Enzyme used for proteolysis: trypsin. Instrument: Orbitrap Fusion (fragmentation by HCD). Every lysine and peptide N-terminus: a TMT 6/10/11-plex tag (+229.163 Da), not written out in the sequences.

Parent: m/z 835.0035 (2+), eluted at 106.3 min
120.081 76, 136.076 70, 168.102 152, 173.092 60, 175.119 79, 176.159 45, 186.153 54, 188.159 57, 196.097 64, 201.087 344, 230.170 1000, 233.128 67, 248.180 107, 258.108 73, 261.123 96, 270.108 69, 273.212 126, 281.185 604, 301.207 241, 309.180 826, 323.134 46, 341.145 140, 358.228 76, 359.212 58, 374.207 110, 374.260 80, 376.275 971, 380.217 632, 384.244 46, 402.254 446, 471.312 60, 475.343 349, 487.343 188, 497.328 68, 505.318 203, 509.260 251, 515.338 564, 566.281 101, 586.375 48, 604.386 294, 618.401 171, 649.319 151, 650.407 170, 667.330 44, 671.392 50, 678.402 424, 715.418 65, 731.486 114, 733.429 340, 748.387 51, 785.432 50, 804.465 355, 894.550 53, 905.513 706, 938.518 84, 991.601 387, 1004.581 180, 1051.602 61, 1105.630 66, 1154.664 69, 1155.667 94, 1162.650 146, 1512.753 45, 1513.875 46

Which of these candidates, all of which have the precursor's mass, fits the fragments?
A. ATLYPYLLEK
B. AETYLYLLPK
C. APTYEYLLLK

It is A, ATLYPYLLEK.

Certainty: near certain
Fragment ions: 230.170 whole tag, 376.275 y1, 515.338 b3, 402.254 b2, 678.402 b4, 991.601 y6, 301.207 b1, 505.318 y2, 487.343 a3, 618.401 y3, 650.407 a4, 273.212 a1, 731.486 y4, 374.207 internal-LYP, 1155.667 y7 13C, 938.518 b6, 374.260 a2, 136.076 immonium Y, 1154.664 y7, 497.328 b3-H2O, 1051.602 b7, 894.550 y5, 384.244 b2-H2O